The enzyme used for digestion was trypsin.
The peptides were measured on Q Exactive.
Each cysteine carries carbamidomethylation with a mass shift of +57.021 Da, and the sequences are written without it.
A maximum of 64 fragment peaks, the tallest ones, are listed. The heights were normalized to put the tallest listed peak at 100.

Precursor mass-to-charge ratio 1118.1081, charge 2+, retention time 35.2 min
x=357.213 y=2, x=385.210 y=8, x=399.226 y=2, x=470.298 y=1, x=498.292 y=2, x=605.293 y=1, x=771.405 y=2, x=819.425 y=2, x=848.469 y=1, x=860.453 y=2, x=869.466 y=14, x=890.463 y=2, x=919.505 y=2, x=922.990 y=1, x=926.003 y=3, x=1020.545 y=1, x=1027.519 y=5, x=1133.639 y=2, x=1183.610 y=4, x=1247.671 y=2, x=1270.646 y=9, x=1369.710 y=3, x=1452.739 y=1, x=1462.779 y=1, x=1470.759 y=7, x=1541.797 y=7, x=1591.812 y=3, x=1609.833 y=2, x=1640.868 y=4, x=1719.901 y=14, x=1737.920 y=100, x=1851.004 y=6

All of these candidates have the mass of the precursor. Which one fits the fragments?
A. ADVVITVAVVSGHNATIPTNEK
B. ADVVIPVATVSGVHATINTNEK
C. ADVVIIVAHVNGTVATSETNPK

It is B, ADVVIPVATVSGVHATINTNEK. The counts of b and y ions that match are 6 for A, 17 for B and 6 for C.

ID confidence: confident
Annotation:
mz,ion
357.213,a4+
385.210,b4+
470.298,a5+
498.292,b5+
605.293,y5+
771.405,y15++
819.425,y7+
860.453,y17-H2O++
869.466,y17++
890.463,y8+
926.003,y18++
1027.519,y9+
1183.610,y11+
1270.646,y12+
1369.710,y13+
1452.739,y14-H2O+
1470.759,y14+
1541.797,y15+
1640.868,y16+
1719.901,y17-H2O+
1737.920,y17+
1851.004,y18+